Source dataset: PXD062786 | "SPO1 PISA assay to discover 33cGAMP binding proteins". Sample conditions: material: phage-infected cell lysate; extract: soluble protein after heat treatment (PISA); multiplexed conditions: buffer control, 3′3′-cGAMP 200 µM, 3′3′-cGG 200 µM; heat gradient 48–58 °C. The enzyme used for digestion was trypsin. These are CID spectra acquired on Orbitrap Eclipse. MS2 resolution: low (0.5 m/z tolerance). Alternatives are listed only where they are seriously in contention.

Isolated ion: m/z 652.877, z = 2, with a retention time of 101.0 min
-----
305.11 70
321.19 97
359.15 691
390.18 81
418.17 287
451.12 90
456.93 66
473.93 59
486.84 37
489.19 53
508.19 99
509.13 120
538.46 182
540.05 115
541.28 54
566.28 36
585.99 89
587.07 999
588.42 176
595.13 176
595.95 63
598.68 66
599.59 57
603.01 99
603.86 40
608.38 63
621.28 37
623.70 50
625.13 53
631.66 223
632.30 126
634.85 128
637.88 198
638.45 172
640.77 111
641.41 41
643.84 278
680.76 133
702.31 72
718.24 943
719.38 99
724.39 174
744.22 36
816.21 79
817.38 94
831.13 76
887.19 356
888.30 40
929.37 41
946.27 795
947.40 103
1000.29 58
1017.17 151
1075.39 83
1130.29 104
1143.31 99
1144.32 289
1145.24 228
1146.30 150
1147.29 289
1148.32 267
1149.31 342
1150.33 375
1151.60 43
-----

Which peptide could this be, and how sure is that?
{"[+304.2071]-IANDIDAIR": "99%"}

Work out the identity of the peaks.
| m/z | ion |
|---|---|
| 359.15 | y3 |
| 390.18 | a1 |
| 418.17 | b1 |
| 456.93 | y4-NH3 |
| 473.93 | y4 |
| 489.19 | b2 |
| 585.99 | b3-NH3 |
| 587.07 | y5 |
| 603.01 | b3 |
| 603.86 | b3 M+1 |
| 643.84 | precursor-H2O²⁺ |
| 702.31 | y6 |
| 718.24 | b4 |
| 719.38 | b4 M+1 |
| 816.21 | y7 |
| 831.13 | b5 |
| 887.19 | y8 |
| 888.30 | y8 M+1 |
| 929.37 | b6-NH3 |
| 946.27 | b6 |
| 947.40 | b6 M+1 |
| 1000.29 | b7-NH3 |
| 1017.17 | b7 |
| 1130.29 | b8 |

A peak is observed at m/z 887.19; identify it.
The annotation at m/z 887.19 is y8, which stands for the last 8 residues (ANDIDAIR), charge 1+.

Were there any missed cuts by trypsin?
Count: 0.